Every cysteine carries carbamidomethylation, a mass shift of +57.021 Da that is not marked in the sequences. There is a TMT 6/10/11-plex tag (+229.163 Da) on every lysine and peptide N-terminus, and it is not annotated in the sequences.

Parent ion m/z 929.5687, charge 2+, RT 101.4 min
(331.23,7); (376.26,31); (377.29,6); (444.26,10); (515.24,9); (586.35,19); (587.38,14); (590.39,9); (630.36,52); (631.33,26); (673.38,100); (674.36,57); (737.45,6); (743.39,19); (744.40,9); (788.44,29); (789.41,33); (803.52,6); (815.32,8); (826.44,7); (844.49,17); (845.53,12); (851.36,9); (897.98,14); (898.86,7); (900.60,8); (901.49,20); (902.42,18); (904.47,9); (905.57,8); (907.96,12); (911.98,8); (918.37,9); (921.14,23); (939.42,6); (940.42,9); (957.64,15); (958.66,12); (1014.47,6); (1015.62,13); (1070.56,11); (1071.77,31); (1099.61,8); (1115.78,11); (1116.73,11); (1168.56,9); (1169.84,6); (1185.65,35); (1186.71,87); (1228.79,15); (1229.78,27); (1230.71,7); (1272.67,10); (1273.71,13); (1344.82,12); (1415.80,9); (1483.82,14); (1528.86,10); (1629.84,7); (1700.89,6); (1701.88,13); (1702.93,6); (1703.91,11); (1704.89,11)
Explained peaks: b1 at 331.23 | y1 at 376.26 | y1 M+1 at 377.29 | b2 at 444.26 | b3 at 515.24 | y3 at 586.35 | b4 at 630.36 | b4 M+1 at 631.33 | y4 at 673.38 | y4 M+1 at 674.36 | b5 at 743.39 | b5 M+1 at 744.40 | y5 at 788.44 | b6-H2O at 826.44 | b6 at 844.49 | y6 at 901.49 | b7-H2O at 939.42 | b7 at 957.64 | y7 at 1014.47 | b8 at 1070.56 | y8 at 1115.78 | b9 at 1185.65 | y9 at 1228.79 | b10 at 1272.67
Candidates, best first: {"TLADLTLLDSPIK": "firm, 99%"}
Modified residues: only the fixed ones; Matched intensity: 49%; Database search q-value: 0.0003; Species: Homo sapiens; Stretches of unproven order: P11-I12

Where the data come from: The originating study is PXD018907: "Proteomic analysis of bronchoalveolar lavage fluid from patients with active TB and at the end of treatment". Sample source (organism): Homo sapiens. Proteins were subjected to digestion with trypsin. MS instrument: Orbitrap Fusion Lumos | fragmentation: CID. Fragment masses are of low resolution, good to about 0.5 m/z.